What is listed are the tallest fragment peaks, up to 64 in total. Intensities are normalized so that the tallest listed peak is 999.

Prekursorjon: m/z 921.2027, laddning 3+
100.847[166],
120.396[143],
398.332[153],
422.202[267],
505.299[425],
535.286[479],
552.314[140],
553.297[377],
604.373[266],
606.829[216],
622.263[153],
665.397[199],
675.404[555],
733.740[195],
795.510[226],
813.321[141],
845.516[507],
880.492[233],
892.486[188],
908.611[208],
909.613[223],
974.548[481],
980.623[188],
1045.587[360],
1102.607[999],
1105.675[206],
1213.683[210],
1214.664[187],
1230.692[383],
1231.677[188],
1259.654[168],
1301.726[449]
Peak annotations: 505.299 (y(5)), 604.373 (y(6) +V), 675.404 (y(7) +A), 845.516 (y(9) +GI), 974.548 (y(10) +E), 1045.587 (y(11) +A), 1102.607 (y(12) +G), 1230.692 (y(13) +Q), 1301.726 (y(14) +A), 553.297 (b(5)), 606.829 (y(13)-H2O++), 422.202 (b(4)-H2O), 535.286 (b(5)-H2O), 552.314 (b(10)-H2O++), 665.397 (b(12)-H2O++)
Plausible peptides: {"EPVNLPVKFPLLLAQGAEGIAVGLSTK": "90%"}
Chemical formula: C128H213N31O36
Calculated monoisotopic mass: 2760.5790 Da
Explained intensity: 66%
Bond coverage: 10 of 26
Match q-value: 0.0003
From protein: DNA topoisomerase (ATP-hydrolyzing) (Celly_2984, F0RCR9)
Residues: 158-184
Species: Cellulophaga lytica

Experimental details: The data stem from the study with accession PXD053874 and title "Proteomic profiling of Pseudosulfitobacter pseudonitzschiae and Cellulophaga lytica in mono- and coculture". The study covers Cellulophaga lytica and Pseudosulfitobacter pseudonitzschiae. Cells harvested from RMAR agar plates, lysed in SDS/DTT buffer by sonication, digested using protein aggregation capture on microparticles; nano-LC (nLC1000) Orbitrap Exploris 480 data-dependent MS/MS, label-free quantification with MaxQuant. Experimental condition: material: cells from agar colonies; medium: RMAR agar (1.2% agar). The protein sample was treated with trypsin for digestion. Recorded with HCD fragmentation (instrument: Orbitrap Exploris 480).